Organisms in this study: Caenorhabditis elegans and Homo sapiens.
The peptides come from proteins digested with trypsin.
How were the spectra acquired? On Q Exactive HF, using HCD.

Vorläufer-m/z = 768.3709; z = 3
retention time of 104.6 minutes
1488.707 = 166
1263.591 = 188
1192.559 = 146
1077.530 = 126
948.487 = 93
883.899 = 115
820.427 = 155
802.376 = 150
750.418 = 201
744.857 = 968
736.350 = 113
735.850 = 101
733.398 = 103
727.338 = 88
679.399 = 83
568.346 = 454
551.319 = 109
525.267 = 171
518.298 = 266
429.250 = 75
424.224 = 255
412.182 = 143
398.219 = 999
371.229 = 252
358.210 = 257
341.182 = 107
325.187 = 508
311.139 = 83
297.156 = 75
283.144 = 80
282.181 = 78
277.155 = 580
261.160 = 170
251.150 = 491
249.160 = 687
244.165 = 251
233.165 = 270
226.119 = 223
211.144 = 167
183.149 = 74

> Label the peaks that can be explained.
y14²⁺ = 744.857; a2 = 249.160; b2 = 277.155; int(FL-CO) = 233.165; b3 = 424.224; int(PQ) = 226.119; y12 = 1263.591; int(FL) = 261.160; y14 = 1488.707; y8 = 820.427; y15²⁺ = 802.376; y11 = 1192.559; int(DPQA) = 412.182; y10 = 1077.530; y16²⁺ = 883.899; y14-NH3²⁺ = 736.350; y7 = 733.398; y14-H2O²⁺ = 735.850; y9 = 948.487; int(YF) = 311.139; int(YF-CO) = 283.144; int(PQA) = 297.156

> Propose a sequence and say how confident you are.
LYFLYDPQADEQSGTSGQRK
Certainty: very strong
Other candidates: none found

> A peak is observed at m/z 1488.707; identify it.
The ion at m/z 1488.707 is y14, corresponding to the last 14 residues (PQADEQSGTSGQRK), charge 1+.

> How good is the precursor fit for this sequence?
Since the calculated m/z is 768.3695, the error works out to +1.9 ppm.